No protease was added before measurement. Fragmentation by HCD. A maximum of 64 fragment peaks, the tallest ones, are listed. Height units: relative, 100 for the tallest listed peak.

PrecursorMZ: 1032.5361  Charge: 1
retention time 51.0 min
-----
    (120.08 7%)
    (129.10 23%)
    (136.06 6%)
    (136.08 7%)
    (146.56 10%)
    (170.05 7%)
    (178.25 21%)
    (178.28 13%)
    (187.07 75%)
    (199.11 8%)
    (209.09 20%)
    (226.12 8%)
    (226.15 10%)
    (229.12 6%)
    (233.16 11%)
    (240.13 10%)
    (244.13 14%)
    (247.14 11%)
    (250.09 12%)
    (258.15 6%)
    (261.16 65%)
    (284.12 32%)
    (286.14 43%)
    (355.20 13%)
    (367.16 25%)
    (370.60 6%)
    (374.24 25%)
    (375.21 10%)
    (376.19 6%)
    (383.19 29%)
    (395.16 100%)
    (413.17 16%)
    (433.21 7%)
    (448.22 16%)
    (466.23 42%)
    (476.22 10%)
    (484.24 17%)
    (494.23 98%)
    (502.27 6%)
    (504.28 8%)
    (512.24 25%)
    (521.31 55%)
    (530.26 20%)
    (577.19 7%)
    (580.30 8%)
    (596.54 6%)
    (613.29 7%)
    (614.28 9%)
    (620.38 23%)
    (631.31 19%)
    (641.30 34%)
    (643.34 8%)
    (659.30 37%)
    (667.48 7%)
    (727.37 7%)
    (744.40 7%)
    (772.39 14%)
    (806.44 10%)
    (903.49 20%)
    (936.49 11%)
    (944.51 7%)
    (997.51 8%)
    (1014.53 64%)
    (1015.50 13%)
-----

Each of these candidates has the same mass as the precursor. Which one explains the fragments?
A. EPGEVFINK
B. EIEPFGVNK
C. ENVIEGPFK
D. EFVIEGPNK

Answer: A

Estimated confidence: high, 99%
Peak labels: 120.08 (Imm-F); 129.10 (y_1-H2O); 187.07 (internal GE); 199.11 (a_2); 229.12 (internal EV); 247.14 (internal VF); 261.16 (y_2); 284.12 (b_3); 286.14 (internal GEV); 374.24 (y_3); 376.19 (internal EVF); 383.19 (internal PGEV); 395.16 (b_4-H2O); 413.17 (b_4); 433.21 (internal GEVF); 484.24 (a_5); 494.23 (b_5-H2O); 504.28 (y_4-NH3); 512.24 (b_5); 521.31 (y_4); 530.26 (internal PGEVF); 620.38 (y_5); 631.31 (a_6); 641.30 (b_6-H2O); 659.30 (b_6); 744.40 (a_7); 772.39 (b_7); 806.44 (y_7); 903.49 (y_8); 1014.53 (precursor-H2O); 1015.50 (precursor-NH3)